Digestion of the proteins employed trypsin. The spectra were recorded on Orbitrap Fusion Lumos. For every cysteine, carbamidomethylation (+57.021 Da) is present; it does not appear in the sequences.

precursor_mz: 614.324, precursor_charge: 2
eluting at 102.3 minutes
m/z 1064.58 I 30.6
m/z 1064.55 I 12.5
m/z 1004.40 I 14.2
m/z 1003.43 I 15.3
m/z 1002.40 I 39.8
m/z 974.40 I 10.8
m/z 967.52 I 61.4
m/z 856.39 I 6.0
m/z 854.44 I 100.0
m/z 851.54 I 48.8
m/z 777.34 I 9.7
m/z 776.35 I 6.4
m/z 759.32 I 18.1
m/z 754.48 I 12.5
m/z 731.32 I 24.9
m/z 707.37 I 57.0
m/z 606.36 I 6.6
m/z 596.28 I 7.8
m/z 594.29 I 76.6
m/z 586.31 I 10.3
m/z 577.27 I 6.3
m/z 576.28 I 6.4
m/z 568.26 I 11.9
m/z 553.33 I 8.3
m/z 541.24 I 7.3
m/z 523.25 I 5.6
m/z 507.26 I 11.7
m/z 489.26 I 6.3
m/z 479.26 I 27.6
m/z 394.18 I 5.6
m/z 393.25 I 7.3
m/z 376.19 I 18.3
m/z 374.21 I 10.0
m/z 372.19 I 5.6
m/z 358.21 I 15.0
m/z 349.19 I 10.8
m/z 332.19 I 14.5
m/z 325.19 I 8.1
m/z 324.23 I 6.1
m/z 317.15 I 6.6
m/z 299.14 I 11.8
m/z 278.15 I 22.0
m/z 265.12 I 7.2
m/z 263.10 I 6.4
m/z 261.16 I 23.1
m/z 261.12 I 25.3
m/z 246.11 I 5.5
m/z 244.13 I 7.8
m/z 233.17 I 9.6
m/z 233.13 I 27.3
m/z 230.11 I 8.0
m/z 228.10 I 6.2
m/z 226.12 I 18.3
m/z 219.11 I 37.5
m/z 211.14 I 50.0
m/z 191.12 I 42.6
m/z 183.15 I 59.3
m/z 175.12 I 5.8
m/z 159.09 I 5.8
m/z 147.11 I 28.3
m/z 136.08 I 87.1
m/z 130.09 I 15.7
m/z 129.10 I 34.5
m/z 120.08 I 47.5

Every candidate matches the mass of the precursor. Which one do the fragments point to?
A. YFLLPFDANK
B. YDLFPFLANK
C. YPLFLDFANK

Choice C, YPLFLDFANK. b and y ions matched in the spectrum: 5 for A, 4 for B and 11 for C.

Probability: 99%
What each peak is: y1 147.11, y2 261.16, y3 332.19, y4 479.26, y5 594.29, y6 707.37, y7 854.44, y8 967.52, y9 1064.58, b2 261.12, b3 374.21, y1-18 129.10, y1-17 130.09, y2-17 244.13, y5-18 576.28, y5-17 577.27, a2 233.13, int(PL-28) 183.15, int(FA-28) 191.12, int(PL) 211.14, int(FA) 219.11, int(DF) 263.10, int(PLF) 358.21, int(FLD) 376.19, Imm-F 120.08, Imm-Y 136.08